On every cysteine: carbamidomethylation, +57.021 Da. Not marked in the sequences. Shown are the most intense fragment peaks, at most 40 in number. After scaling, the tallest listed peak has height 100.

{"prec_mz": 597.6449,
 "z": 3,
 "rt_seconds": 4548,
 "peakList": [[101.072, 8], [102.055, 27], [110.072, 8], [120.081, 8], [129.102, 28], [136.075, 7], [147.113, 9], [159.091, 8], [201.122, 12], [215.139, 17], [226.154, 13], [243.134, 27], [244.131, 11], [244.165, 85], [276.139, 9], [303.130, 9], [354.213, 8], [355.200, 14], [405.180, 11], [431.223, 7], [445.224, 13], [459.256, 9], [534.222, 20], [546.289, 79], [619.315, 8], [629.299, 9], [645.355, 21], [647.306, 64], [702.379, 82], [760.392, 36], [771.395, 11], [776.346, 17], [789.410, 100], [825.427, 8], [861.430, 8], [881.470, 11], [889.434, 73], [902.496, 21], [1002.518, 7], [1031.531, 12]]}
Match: M(+15.99)KEEIIELSGVSSQPK
Reliability: 99%
Modified residues: oxidation on M1
Intensity explained: 91%
Cleavages seen: 13 of 15
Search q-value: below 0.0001
Source protein: B-lymphocyte antigen CD20 (Ms4a1, P19437)
Protein's organism: Mus musculus
Residues the ladder does not order: M1-K2, S13-Q14
Annotated peaks: {"101.072": "imm(Q)", "102.055": "imm(E)", "129.102": "y1-H2O", "147.113": "y1", "201.122": "internal-LS", "215.139": "internal-EI-CO", "226.154": "y2-H2O", "243.134": "internal-EI", "244.131": "internal-SGV", "244.165": "y2", "276.139": "b2", "303.130": "internal-SSQ", "354.213": "y3-H2O", "355.200": "y3-NH3", "405.180": "b3", "445.224": "b7²⁺", "459.256": "y4", "534.222": "b4", "546.289": "y5", "619.315": "a5", "629.299": "b5-H2O", "645.355": "y6", "647.306": "b5", "702.379": "y7", "760.392": "b6", "771.395": "y8-H2O", "789.410": "y8", "889.434": "b7", "902.496": "y9", "1002.518": "b8", "1031.531": "y10"}

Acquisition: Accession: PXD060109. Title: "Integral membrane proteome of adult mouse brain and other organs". Species sampled: Mus musculus. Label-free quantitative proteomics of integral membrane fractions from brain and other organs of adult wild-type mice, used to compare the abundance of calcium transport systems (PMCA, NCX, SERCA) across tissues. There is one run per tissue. Experimental condition: genotype: wild type; material: spleen; extract: integral membrane fraction (carbonate-extracted); time: adult. The enzyme used for digestion was trypsin.